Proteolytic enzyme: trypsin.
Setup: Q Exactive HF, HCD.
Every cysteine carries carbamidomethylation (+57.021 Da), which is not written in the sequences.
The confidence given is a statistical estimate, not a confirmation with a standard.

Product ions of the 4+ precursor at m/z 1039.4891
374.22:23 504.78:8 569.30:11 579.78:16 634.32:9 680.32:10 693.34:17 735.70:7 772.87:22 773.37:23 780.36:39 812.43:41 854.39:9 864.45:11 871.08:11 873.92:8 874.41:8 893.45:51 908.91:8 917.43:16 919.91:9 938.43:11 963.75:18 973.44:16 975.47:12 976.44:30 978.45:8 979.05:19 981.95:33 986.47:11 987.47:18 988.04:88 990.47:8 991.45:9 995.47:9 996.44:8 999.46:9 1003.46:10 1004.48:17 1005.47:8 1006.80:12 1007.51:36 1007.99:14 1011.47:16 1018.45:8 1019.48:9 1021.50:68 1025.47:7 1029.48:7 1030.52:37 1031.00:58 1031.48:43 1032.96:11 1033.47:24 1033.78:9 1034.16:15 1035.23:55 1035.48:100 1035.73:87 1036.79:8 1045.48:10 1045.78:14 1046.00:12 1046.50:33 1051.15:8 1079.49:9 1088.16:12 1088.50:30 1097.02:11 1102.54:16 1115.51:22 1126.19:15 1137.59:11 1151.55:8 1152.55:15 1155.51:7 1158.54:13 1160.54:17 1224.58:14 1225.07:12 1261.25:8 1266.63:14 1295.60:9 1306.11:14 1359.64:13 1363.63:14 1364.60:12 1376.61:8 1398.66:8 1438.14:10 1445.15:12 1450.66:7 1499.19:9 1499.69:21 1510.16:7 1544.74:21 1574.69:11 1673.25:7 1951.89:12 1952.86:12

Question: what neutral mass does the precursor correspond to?
First m/z − 1.00728, then × 4: 4153.927 Da.

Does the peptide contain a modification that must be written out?
No, there is none to report.

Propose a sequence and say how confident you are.
RDKPSVEPVEEYDYEDLKESSNSVSNHQLSGFDQAR, probability 0.99

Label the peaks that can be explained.
374.22 y3, 504.78 b9^2, 569.30 b10^2, 579.78 y10^2, 680.32 y12^2, 693.34 y6, 772.87 b13^2, 773.37 y14^2, 780.36 y7, 812.43 b7, 854.39 b14^2, 871.08 y23^3, 873.92 y16^2, 893.45 y8, 908.91 y17-NH3^2, 917.43 y17^2, 963.75 y25^3, 973.44 y18-NH3^2, 976.44 b16^2, 981.95 y18^2, 1004.48 y9-NH3, 1006.80 y26^3, 1021.50 y9, 1032.96 b17^2, 1035.23 prec-NH3^4, 1035.48 prec-NH3^4 iso1, 1035.73 prec-NH3^4 iso2, 1045.48 b27^3, 1046.00 y19^2, 1088.16 b28^3, 1088.50 b18-NH3^2, 1097.02 b18^2, 1102.54 y20^2, 1137.59 b10, 1151.55 y21-NH3^2, 1152.55 b19-H2O^2, 1158.54 y10, 1224.58 y22^2, 1261.25 b33^3, 1266.63 b11, 1306.11 y23^2, 1359.64 y12, 1363.63 y24^2, 1398.66 b24^2, 1445.15 y25^2, 1499.19 b26^2, 1499.69 b26^2 iso1, 1544.74 b13, 1951.89 b16

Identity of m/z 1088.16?
m/z 1088.16 represents b28^3, namely the first 28 residues (RDKPSVEPVEEYDYEDLKESSNSVSNHQ), charge 3+.